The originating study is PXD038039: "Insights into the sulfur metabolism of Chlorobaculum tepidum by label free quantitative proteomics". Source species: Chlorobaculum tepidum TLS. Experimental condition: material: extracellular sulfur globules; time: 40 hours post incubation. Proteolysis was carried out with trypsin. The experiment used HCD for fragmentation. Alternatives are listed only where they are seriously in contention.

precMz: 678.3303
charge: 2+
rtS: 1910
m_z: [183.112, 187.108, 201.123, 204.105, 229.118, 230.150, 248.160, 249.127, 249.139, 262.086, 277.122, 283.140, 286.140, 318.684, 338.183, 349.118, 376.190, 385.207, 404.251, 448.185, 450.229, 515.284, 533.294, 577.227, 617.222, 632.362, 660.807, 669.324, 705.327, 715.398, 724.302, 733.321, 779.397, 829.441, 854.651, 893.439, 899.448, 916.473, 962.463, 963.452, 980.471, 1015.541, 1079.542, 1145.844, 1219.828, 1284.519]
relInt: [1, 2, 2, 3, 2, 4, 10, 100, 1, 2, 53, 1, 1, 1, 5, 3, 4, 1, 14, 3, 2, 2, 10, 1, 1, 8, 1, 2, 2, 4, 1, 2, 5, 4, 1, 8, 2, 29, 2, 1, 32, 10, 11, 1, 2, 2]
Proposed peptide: M(diox)LVSNM(ox)VEGVTK (85%)
Elemental formula: C55H98N14O21S2 | Mass error: -0.9 ppm | Cleavages seen: 8 of 11 | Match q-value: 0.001 | From protein: Large ribosomal subunit protein uL6 (rplF, Q8KAI6) | Measured neutral mass: 1354.646 Da | Residues whose order the peaks leave open: M1-L2, G9-V10, T11-K12
Marked peaks: internal VT-H2O (183.11); internal VS (187.11); internal VT (201.12); internal VE (229.12); y2-H2O (230.15); y2 (248.16); a2 (249.13); internal NM(ox) (262.09); b2 (277.12); internal VEG (286.14); internal SNM(ox) (349.12); b3 (376.19); internal VEGV (385.21); y4 (404.25); internal VSNM(ox) (448.19); y5-H2O (515.28); y5 (533.29); y6 (632.36); precursor-H2O++ (669.32); y7-CH4SO (715.40); b6 (724.30); y7 (779.40); y8-CH4SO (829.44); y8 (893.44); y9-CH4SO (916.47); y9-H2O (962.46); y9-NH3 (963.45); y9 (980.47); y10-CH4SO (1015.54); y10 (1079.54)